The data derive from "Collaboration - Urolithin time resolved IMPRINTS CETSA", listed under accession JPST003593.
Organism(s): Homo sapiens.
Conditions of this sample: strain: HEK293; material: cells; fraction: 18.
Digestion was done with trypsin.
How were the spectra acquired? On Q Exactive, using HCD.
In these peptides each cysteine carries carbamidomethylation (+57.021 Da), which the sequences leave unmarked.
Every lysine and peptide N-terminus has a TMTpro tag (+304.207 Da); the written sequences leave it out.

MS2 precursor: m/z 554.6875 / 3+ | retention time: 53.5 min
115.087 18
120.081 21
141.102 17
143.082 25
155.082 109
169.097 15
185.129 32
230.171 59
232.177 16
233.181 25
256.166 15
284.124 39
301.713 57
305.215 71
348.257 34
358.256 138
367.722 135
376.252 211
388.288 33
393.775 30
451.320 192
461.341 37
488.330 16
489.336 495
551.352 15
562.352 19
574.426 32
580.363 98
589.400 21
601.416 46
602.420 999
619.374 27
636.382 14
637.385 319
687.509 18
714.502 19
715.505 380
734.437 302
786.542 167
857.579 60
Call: AIILAAAPGEK
Assignment confidence: high, 99%
Molecular formula: C64[13C]14H134N14[15N]4O20
Error: +2.0 ppm
Bonds covered: 10 of 10
Precursor neutral mass: 1661.041 Da
Residues whose order the peaks leave open: none
Identified fragments:
* 115.087 = internal-AA-CO
* 141.102 = internal-AP-CO
* 143.082 = internal-AA
* 155.082 = internal-PG
* 169.097 = internal-AP
* 185.129 = internal-LA
* 256.166 = internal-LAA
* 284.124 = internal-PGE
* 305.215 = tag ion
* 348.257 = a1+
* 367.722 = y4++
* 376.252 = b1+
* 451.320 = y1+
* 461.341 = a2+
* 489.336 = b2+
* 562.352 = y2-H2O+
* 574.426 = a3+
* 580.363 = y2+
* 602.420 = b3+
* 619.374 = y3-H2O+
* 637.385 = y3+
* 687.509 = a4+
* 715.505 = b4+
* 734.437 = y4+
* 786.542 = b5+
* 857.579 = b6+